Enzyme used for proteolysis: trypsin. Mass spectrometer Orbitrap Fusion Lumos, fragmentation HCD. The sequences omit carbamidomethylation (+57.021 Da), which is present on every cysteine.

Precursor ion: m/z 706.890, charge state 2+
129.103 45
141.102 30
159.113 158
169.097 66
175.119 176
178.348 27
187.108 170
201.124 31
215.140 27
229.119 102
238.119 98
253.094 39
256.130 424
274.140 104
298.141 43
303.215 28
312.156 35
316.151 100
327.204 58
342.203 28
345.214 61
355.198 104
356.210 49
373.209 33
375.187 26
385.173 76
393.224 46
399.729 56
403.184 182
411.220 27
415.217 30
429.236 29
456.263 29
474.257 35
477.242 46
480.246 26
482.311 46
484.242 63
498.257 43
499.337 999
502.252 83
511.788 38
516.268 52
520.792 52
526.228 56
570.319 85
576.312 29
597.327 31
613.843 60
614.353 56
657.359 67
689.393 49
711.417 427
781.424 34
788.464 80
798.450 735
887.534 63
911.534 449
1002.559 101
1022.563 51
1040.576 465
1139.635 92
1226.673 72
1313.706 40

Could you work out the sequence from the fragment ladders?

Precursor record: m/z 706.890 | charge 2+ | neutral mass 1411.765 Da.

From a start of water plus a proton (19.018), the y ions read from the C-terminal end:
y1 175.119: +156.101 = R
y2 303.215: +128.096 = K
y4 499.337: +196.122 = tentatively P + V, order unknown
y6 711.417: +212.080 = tentatively D + P, order unknown
y7 798.450: +87.033 = S
y8 911.534: +113.084 = L/I
y9 1040.576: +129.042 = E
y10 1139.635: +99.059 = V
y11 1226.673: +87.038 = S
y12 1313.706: +87.033 = S
Intact peptide (MH+) less the final y ion: 99.07 = V

b series, reading in from the N-terminus, initial value a proton (1.007):
b2 187.108: +186.101 = tentatively S + V, order unknown
b3 274.140: +87.032 = S
b4 373.209: +99.069 = V
b5 502.252: +129.043 = E

Sequence with mass gaps: VSSVELS<gap 212.080><gap 196.122>KR. Mass does not tell L from I, so L stands for either.

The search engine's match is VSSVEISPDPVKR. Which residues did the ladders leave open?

PD accounts for the 212.080 gap (calc. 212.080).
PV accounts for the 196.122 gap (calc. 196.121).
Its calculated mass is 1411.767 Da, and the precursor gives 1411.765.

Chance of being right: 0.99
What each peak is: 175.119 y1; 303.215 y2; 499.337 y4; 711.417 y6; 356.210 y6++; 798.450 y7; 399.729 y7++; 911.534 y8; 1040.576 y9; 520.792 y9++; 1139.635 y10; 1226.673 y11; 613.843 y11++; 1313.706 y12; 657.359 y12++; 187.108 b2; 274.140 b3; 373.209 b4; 502.252 b5; 482.311 y4-NH3; 1022.563 y9-H2O; 511.788 y9-H2O++; 169.097 b2-H2O; 256.130 b3-H2O; 355.198 b4-H2O; 484.242 b5-H2O; 597.327 b6-H2O; 159.113 a2; 345.214 a4; 474.257 a5; 201.124 int IS; 229.119 int VE; 298.141 int SVE-H2O; 312.156 int DPV; 316.151 int SVE; 342.203 int VEI; 403.184 int SSVE; 429.236 int SVEI
Looks chimeric with: SSVHDVVLVGGSTR (2+), giving 477.242 y5; 526.228 b5; 576.312 y6; 689.393 y7; 788.464 y8; 887.534 y9; 1002.559 y10